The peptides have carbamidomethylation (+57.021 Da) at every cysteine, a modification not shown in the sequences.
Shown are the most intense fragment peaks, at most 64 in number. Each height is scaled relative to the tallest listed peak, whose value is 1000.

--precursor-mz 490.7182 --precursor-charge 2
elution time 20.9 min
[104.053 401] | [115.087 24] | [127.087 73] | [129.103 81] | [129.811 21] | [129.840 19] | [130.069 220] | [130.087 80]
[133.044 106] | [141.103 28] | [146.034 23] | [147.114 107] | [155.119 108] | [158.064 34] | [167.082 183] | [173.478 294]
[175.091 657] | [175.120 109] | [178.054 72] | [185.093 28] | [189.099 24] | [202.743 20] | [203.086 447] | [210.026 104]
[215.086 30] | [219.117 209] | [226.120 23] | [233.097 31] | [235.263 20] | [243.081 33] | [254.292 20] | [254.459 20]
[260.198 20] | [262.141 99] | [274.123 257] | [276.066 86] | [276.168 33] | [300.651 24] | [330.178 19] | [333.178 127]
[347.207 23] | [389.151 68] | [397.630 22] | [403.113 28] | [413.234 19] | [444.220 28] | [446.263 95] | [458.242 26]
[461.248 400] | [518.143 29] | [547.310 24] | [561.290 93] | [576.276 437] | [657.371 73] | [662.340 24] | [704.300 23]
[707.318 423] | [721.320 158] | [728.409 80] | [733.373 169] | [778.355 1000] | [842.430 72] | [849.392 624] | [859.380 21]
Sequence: MAAMDNATR (high, 99%)
Share of listed intensity explained: 60%
Backbone bonds with an ion: 8 of 8
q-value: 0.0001
From protein: ATP synthase gamma chain (atpG, Q72E03)
Location: 246-254
Species: Nitratidesulfovibrio vulgaris
Precursor neutral mass: 979.422 Da
Peak identities: 175.120 = y1, 276.168 = y2, 347.207 = y3, 461.248 = y4, 576.276 = y5, 707.318 = y6, 778.355 = y7, 849.392 = y8, 203.086 = b2, 274.123 = b3, 330.178 = y3-NH3, 444.220 = y4-NH3, 175.091 = a2, 389.151 = internal AAMD, 104.053 = imm. M

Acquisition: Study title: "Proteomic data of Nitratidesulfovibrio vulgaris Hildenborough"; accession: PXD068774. Species: Nitratidesulfovibrio vulgaris str. Hildenborough. The study examines how the sulfonamide antibiotic sulfamethoxazole (SMX) affects the physiology and proteome of the sulfate-reducing bacterium Nitratidesulfovibrio vulgaris Hildenborough, which transforms SMX anaerobically. Triplicate cultures grown on hydrogen plus acetate with sulfate, with or without 100 µM SMX, and SMX cultures grown with lactate and sulfate were harvested in stationary phase for label-free shotgun proteomics. The sample: strain: Hildenborough DSM 644; material: whole cell pellet; treatment: no sulfamethoxazole; dose: 0 µM; medium: hydrogen, acetate, sulfate; time: day 31, late stationary phase; extract: tryptic digest of crude extract. Proteolysis: trypsin. Fragmentation: HCD; instrument: Orbitrap Fusion.